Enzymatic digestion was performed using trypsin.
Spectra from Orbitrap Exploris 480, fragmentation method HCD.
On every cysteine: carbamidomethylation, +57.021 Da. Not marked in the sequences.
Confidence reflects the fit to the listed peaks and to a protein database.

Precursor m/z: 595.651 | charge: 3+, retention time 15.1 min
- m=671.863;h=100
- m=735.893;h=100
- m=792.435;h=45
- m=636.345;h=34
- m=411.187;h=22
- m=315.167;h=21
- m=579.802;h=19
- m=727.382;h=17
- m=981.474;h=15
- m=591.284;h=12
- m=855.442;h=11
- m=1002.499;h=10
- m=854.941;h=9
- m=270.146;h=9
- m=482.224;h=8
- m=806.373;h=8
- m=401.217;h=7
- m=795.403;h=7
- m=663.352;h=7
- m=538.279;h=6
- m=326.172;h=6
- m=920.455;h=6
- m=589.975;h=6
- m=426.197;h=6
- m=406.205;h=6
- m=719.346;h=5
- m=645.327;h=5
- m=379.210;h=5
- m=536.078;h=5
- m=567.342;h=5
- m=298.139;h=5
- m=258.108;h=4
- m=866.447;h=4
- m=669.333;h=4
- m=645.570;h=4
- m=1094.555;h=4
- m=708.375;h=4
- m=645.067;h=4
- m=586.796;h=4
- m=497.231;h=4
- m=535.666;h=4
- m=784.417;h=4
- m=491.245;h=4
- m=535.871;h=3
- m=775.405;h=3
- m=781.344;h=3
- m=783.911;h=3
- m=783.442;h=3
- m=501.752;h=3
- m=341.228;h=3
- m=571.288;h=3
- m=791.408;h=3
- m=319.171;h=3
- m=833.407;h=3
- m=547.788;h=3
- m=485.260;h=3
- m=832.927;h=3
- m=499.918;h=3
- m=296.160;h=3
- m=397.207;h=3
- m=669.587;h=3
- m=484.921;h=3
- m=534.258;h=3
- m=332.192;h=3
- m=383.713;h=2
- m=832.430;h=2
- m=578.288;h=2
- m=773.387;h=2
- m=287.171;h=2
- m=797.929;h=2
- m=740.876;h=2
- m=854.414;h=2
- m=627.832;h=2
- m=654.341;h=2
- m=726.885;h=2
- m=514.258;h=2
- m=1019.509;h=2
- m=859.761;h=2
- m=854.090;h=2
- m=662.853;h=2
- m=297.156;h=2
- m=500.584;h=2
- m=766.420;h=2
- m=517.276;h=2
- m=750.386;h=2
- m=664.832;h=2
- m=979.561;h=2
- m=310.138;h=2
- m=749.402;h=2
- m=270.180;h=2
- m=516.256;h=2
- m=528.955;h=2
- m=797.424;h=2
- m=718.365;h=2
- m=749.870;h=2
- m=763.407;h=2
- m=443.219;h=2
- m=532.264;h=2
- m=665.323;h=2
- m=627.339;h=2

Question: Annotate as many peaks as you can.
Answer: {"287.171": "a_3", "297.156": "b_3-H2O", "298.139": "b_3-NH3", "315.167": "b_3", "319.171": "y_3", "341.228": "int ALR", "383.713": "b_7-NH3²⁺", "406.205": "y_4", "426.197": "b_4-NH3", "443.219": "b_4", "497.231": "b_5-NH3", "501.752": "y_10²⁺", "514.258": "b_5", "516.256": "y_5-H2O", "534.258": "y_5", "571.288": "y_11-NH3²⁺", "579.802": "y_11²⁺", "589.975": "parent-NH3³⁺", "591.284": "y_6", "627.339": "b_6", "627.832": "y_12-NH3²⁺", "636.345": "y_12²⁺", "662.853": "y_13-H2O²⁺", "663.352": "y_13-NH3²⁺", "671.863": "y_13²⁺", "719.346": "y_7", "726.885": "y_14-H2O²⁺", "727.382": "y_14-NH3²⁺", "735.893": "y_14²⁺", "766.420": "b_7-NH3", "783.442": "b_7", "783.911": "y_15-NH3²⁺", "784.417": "y_15-NH3²⁺+i", "792.435": "y_15²⁺", "806.373": "y_8", "979.561": "b_9", "1002.499": "y_10"}

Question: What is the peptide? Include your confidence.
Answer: SNLQALRPVSQGQSGSR
Estimated probability: 99%

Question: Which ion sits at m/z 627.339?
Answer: The peak at m/z 627.339 comes from b_6, that is, the first 6 residues (SNLQAL), charge 1+.